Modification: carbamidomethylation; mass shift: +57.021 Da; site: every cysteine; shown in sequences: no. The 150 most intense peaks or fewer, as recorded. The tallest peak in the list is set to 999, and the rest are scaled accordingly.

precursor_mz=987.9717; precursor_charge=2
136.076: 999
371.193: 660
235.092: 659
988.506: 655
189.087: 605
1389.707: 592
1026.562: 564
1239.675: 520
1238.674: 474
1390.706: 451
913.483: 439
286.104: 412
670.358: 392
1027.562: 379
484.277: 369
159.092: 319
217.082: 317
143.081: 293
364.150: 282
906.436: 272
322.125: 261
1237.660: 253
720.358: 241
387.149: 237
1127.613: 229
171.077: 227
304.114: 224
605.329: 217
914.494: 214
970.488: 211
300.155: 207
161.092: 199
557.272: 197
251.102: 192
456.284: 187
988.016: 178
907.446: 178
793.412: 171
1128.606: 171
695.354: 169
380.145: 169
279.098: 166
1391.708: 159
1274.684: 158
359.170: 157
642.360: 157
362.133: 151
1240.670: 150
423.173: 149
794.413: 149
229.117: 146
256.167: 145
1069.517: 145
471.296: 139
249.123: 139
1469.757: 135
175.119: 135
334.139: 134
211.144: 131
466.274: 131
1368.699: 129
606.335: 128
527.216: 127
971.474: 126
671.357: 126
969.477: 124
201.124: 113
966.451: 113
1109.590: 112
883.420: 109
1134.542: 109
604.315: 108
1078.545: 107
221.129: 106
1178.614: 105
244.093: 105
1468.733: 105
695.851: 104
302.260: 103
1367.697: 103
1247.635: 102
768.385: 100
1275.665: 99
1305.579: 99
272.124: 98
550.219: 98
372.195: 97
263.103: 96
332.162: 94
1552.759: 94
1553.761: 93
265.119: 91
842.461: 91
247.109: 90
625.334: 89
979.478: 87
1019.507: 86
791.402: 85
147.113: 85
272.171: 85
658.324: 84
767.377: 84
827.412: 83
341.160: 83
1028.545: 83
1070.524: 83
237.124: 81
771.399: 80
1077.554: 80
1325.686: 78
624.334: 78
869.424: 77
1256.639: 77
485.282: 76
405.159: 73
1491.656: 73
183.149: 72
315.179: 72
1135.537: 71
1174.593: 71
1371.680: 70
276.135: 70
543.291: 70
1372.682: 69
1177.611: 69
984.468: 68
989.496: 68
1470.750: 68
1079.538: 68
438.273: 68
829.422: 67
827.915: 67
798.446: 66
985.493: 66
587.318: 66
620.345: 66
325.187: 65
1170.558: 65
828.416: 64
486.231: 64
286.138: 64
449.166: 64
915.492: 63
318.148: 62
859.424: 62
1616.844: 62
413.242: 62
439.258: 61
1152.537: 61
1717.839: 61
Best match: AALDLWKDITFDYTSTD (99%)
Modifications: none | Elemental formula: C90H131N19O31 | Calculated mass: 1973.9258 Da | Bonds covered: 14 of 16 | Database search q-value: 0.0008 | Precursor neutral mass: 1973.929 Da | Cleavage: one end was not made by the enzyme | Residues whose order the peaks leave open: T16-D17
Fragment ions: imm(Y) at 136.076; b4 at 371.193; y2 at 235.092; int. TS at 189.087; b12 at 1389.707; b9 at 1026.562; b12 isotope at 1390.706; b8 at 913.483; b6 at 670.358; b9 isotope at 1027.562; b5 at 484.277; imm(W) at 159.092; y2-H2O at 217.082; b2 at 143.081; int. TFD at 364.150; y3 at 322.125; b10 at 1127.613; int. TS-H2O at 171.077; y3-H2O at 304.114; b8 isotope at 914.494; int. ALD at 300.155; int. TS-CO at 161.092; int. DY-CO at 251.102; a5 at 456.284; b12 2+ at 695.354; int. DYT at 380.145; int. DY at 279.098; b12 2nd isotope at 1391.708; b11 at 1274.684; a6 at 642.360; int. DYT-H2O at 362.133; y4 at 423.173; int. LD at 229.117; b3 at 256.167; int. TF at 249.123; int. TFDY at 527.216; b6 isotope at 671.357; int. LD-CO at 201.124; b10-H2O at 1109.590; int. TF-CO at 221.129; b12 2+ isotope at 695.851; b13-NH3 2+ at 768.385; y11 at 1305.579; b4 isotope at 372.195; int. FD at 263.103; b13 at 1552.759; b13 isotope at 1553.761; int. YT at 265.119; int. YT-H2O at 247.109; b14 2+ at 827.412; int. YT-CO at 237.124; b5 isotope at 485.282; y4-H2O at 405.159; y12 at 1491.656; int. WK at 315.179; b12-H2O at 1371.680; int. DLWK at 543.291; b12-H2O isotope at 1372.682; b14 2+ isotope at 827.915; b7 at 798.446; b14 2+ 2nd isotope at 828.416; b8 2nd isotope at 915.492; int. ALDL at 413.242

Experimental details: The material is from Ectocarpus siliculosus. Sample details: strain: Ec32; material: histones from isolated nuclei; extract: acid-extracted histones, SDS-PAGE gel band, protease digest. Protein digestion was performed with trypsin. The instrument was Q Exactive HF-X, and the fragmentation method was HCD.